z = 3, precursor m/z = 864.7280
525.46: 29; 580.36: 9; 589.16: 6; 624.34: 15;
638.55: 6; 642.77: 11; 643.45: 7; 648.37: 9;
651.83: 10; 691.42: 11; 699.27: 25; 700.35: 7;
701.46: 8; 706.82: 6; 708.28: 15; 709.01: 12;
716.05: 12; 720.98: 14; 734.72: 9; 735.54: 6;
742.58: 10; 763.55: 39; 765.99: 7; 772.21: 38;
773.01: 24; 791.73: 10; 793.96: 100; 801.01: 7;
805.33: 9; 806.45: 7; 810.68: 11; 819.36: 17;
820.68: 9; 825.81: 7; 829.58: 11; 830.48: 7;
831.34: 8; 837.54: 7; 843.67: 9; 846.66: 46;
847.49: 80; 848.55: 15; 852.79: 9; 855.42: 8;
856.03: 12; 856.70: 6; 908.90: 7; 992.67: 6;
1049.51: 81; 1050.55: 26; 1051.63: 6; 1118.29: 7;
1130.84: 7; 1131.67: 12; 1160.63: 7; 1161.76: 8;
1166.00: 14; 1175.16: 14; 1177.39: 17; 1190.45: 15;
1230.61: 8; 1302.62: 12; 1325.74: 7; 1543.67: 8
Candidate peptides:
* YIGDHPDC[Carbamidomethyl]SGTVIQPEYNTSNPK (90%)
PTMs: carbamidomethylation on C8 | Calculated mass: 2591.1598 Da | Explained intensity: 37% | Bond coverage: 6 of 22 | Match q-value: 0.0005 | Protein match: RHO1 GDP-GTP exchange protein 2 (ROM2, P51862) | Observed mass: 2591.162 Da | Residues the ladder does not order: I2-V12, P15-S20, P22-K23
Peak identities: 1049.51: y9, 763.55: b14-H2O^2, 772.21: b14^2, 525.46: y9^2, 1050.55: y9+i, 699.27: b13-H2O^2, 1177.39: y10, 708.28: b13^2, 1175.16: b21^2, 1166.00: b21-H2O^2, 1302.62: b12, 642.77: b12-H2O^2, 810.68: y22^3, 651.83: b12^2, 805.33: y7-H2O, 1543.67: b14, 1118.29: b20^2, 1160.63: y10-NH3

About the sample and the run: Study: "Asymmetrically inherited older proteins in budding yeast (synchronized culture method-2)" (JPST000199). Sample: Saccharomyces cerevisiae. The study seeks yeast proteins whose older copies are preferentially retained by mother cells at division, which may contribute to replicative aging. Virgin G1 cells were grown through one synchronized cycle while newly synthesized proteins were labelled with stable-isotope amino acids; mother and daughter cells were then separated and their proteomes analysed in three datasets, each fractionated. Experimental condition: run type: fraction series; material: daughter cells; time: one synchronized cell cycle from virgin G1 cells; fraction: 4. Proteolytic enzyme: trypsin. Source instrument: LTQ Orbitrap. MS2 resolution: low (0.5 m/z tolerance).